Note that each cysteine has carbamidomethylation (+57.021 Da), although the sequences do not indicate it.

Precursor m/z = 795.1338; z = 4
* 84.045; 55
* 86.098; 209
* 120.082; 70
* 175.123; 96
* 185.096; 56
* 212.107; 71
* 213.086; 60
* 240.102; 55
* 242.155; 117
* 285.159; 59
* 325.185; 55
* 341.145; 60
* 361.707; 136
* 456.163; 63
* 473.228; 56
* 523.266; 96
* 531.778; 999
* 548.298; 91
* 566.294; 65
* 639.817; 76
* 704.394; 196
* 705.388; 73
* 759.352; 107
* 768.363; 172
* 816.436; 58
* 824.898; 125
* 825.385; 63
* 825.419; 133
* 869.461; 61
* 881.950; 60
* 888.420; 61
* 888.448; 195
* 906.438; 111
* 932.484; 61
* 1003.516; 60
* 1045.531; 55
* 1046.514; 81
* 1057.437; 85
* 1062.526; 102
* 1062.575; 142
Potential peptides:
* GNLGMNCQQALQTLIQETDPGADYRIDR | weak, 60%
Precursor neutral mass: 3176.506 Da
Labelled peaks: {"immonium E-18": 84.045, "immonium L/I": 86.098, "y(1)": 175.123, "b(3)": 285.159, "y(5)^2+": 361.707, "b(5)": 473.228, "y(9)-17^2+": 523.266, "y(9)^2+": 531.778, "y(11)^2+": 639.817, "y(5)-18": 704.394, "y(5)-17": 705.388, "y(13)-18^2+": 759.352, "y(13)^2+": 768.363, "y(14)^2+": 824.898, "y(9)-17": 1045.531, "b(10)-17": 1057.437, "y(9)": 1062.526}

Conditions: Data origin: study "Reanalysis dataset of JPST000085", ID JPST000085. The biological material was derived from Homo sapiens. Deep single-shot proteome profiling of a human induced pluripotent stem cell line using a two-meter monolithic silica C18 capillary column without prefractionation. There are no experimental groups; runs appear to be repeated analyses of three samples. Sample conditions: strain: 585A1 induced pluripotent stem cell line; material: cells. Protein cleavage by trypsin. Run on TripleTOF 5600.